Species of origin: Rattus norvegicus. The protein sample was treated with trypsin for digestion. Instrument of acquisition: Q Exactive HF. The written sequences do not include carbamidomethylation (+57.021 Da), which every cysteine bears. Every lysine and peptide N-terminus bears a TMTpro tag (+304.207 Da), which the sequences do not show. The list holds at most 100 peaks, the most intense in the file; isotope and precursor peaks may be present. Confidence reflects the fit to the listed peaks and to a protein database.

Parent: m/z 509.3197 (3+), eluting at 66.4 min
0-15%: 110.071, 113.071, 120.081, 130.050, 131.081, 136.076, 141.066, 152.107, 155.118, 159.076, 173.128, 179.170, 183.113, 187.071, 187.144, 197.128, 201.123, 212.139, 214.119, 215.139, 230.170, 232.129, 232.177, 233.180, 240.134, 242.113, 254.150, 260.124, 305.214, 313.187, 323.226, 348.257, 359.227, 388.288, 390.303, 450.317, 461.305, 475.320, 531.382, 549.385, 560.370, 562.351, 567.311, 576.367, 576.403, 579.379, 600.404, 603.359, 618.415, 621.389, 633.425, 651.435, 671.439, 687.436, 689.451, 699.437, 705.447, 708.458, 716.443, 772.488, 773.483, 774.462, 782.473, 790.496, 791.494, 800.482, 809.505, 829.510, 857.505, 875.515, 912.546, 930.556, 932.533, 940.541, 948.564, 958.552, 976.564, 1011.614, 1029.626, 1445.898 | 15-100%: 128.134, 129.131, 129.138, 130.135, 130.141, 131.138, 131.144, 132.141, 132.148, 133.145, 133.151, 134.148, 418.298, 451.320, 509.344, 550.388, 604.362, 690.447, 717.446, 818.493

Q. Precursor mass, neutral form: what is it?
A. By the relation M = (m/z − 1.00728) × 3, M is 1524.937 Da.

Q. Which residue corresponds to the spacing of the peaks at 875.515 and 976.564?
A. The spacing comes out at 101.049. That corresponds to threonine (T), residue mass 101.048.

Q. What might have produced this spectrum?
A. LGELTGTVK
How sure: 99%

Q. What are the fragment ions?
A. 451.320 -> y1, 550.388 -> y2, 651.435 -> y3, 708.458 -> y4, 809.505 -> y5, 418.298 -> b1, 475.320 -> b2, 604.362 -> b3, 717.446 -> b4, 818.493 -> b5, 875.515 -> b6, 976.564 -> b7, 633.425 -> y3-H2O, 690.447 -> y4-H2O, 791.494 -> y5-H2O, 699.437 -> b4-H2O, 800.482 -> b5-H2O, 857.505 -> b6-H2O, 958.552 -> b7-H2O, 390.303 -> a1, 576.367 -> a3, 689.451 -> a4, 790.496 -> a5, 948.564 -> a7, 131.081 -> int TG-CO, 141.066 -> int TG-H2O, 159.076 -> int TG, 173.128 -> int TV-CO, 183.113 -> int TV-H2O, 187.071 -> int GE, 187.144 -> int LT-CO, 197.128 -> int LT-H2O, 201.123 -> int TV, 215.139 -> int LT, 242.113 -> int TGT-H2O, 260.124 -> int TGT, 305.214 -> intact tag, 128.134 -> reporter, 129.131 -> reporter, 129.138 -> reporter, 130.135 -> reporter, 130.141 -> reporter, 131.138 -> reporter, 131.144 -> reporter, 132.141 -> reporter, 132.148 -> reporter, 133.145 -> reporter, 133.151 -> reporter, 134.148 -> reporter

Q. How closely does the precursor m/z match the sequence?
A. Theoretical m/z = 509.3197, thus error = 0.0 ppm.